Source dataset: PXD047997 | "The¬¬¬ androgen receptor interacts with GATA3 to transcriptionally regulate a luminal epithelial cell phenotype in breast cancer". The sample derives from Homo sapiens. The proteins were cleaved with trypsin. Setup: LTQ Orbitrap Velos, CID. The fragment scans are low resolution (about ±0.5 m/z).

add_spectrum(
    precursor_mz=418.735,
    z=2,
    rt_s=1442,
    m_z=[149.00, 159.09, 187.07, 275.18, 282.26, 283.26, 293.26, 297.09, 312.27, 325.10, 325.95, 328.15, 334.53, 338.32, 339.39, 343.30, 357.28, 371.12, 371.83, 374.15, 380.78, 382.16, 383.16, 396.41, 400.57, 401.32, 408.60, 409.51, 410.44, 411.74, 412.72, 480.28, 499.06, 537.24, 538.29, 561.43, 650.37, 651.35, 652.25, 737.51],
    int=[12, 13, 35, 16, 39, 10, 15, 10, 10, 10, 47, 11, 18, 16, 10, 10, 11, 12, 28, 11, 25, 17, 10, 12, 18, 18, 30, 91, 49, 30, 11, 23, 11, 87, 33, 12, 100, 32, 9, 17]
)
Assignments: [(159.09, "a2"), (187.07, "b2"), (282.26, "b3-H2O"), (325.95, "y6++"), (338.32, "y2"), (357.28, "b4"), (480.28, "y4"), (537.24, "y5"), (538.29, "y5 13C"), (650.37, "y6"), (651.35, "y6 13C"), (737.51, "y7")]
Sequence: VSLGAAYR (0.99)
PTMs: none; Calculated monoisotopic mass: 835.4552 Da; Cleavages seen: 5 of 7; Organism: Homo sapiens; Precursor neutral mass: 835.455 Da; Specificity: one end was not made by the enzyme